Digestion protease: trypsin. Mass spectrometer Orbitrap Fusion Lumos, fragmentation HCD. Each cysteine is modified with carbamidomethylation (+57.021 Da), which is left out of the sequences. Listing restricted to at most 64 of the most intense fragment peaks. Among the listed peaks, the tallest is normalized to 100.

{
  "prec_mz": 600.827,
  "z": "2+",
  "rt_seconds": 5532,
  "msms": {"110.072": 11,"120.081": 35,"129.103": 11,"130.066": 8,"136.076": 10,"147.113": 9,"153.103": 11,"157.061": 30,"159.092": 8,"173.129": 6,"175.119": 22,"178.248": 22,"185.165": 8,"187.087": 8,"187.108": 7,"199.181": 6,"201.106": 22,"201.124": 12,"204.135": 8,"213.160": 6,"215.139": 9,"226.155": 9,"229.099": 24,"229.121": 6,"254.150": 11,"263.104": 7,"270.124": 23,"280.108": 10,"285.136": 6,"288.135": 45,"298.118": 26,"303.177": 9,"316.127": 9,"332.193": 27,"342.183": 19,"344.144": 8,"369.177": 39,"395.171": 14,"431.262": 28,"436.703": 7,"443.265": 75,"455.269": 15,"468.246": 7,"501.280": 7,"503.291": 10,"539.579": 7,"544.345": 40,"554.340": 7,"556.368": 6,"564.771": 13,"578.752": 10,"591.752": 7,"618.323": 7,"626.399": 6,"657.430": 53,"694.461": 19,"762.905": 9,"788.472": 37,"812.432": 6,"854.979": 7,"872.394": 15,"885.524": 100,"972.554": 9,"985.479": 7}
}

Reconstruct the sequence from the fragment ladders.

Precursor m/z = 600.827, charge = 2+, neutral mass = 1199.639 Da.

Reading the y ions from the C-terminus, with water plus a proton (19.018) as the start:
y1 147.113: +128.095 = K
y2 204.135: +57.022 = G
y ion 332.193: +128.058 = possibly Q, or A + G (order not shown)
y ion 431.262: +99.069 = V
y ion 544.345: +113.083 = L/I
y ion 657.430: +113.085 = L/I
y ion 788.472: +131.042 = M
y ion 885.524: +97.052 = P
Delta mass, final y ion to intact peptide (MH+): 315.12 = possibly E + W (order not shown)

So far the sequence reads <315.12>PMLLV<128.058>GK, with masses in place of the unread parts. Leu and Ile weigh the same, so both are written L.

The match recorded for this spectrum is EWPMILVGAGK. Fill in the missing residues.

315.12: EW, 315.122 by calculation
128.058: GA, 128.059 by calculation
Whole peptide: calculated 1199.637 Da, measured 1199.639.

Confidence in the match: 99%
Labelled peaks:
| m/z | ion |
|---|---|
| 147.11 | y1 |
| 204.14 | y2 |
| 332.19 | y4 |
| 431.26 | y5 |
| 544.35 | y6 |
| 657.43 | y7 |
| 788.47 | y8 |
| 885.52 | y9 |
| 443.27 | y9^2+ |
| 316.13 | b2 |
| 129.10 | y1-H2O |
| 187.11 | y2-NH3 |
| 298.12 | b2-H2O |
| 395.17 | b3-H2O |
| 288.14 | a2 |
| 185.17 | int LV-CO |
| 201.11 | int PM-CO |
| 213.16 | int LV |
| 229.10 | int PM |
| 342.18 | int PMI |
| 455.27 | int PMIL |
| 554.34 | int PMILV |
| 159.09 | imm(W) |